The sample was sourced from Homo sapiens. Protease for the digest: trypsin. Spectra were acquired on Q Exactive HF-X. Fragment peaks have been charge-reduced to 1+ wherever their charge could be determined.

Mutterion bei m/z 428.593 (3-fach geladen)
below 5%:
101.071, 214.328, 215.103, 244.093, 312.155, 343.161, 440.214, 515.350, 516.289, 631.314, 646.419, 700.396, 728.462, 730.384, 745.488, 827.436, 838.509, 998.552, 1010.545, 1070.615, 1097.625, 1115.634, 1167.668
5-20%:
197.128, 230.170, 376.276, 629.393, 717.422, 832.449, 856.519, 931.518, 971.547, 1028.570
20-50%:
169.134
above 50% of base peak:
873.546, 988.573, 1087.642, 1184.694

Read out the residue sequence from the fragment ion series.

Precursor m/z = 428.593, charge = 3+, neutral mass = 1282.757 Da.

Starting from water plus a proton (19.018), the y series reads from the C-terminus:
y1 376.276: +357.258 = K(+229.16)
y3 646.419: +270.143 = possibly N + R (order not shown)
y4 745.488: +99.069 = V
y5 873.546: +128.058 = Q
y6 988.573: +115.027 = D
y7 1087.642: +99.069 = V
y8 1184.694: +97.052 = P
Final y -> MH+: 99.07 = V

These steps get as far as VPVDQV<270.143>K[+229.1629], leaving the gaps open.

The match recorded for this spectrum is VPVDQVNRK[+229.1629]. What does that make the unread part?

NR weighs 270.144, for the gap of 270.143.
Peptide mass: 1282.756 Da (calculated).

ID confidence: firm
Fragment ions:
immonium Q 101.071
a2 169.134
b2 197.128
int. VD 215.103
whole tag 230.170
int. DQ 244.093
int. PVD 312.155
int. VDQ 343.161
y1 376.276
int. PVDQ 440.214
y2-NH3 515.350
y3-NH3 629.393
y3 646.419
y4-NH3 728.462
y4 745.488
y5-NH3 856.519
y5 873.546
y6-NH3 971.547
y6 988.573
y7-NH3 1070.615
y7 1087.642
y8-NH3 1167.668
y8 1184.694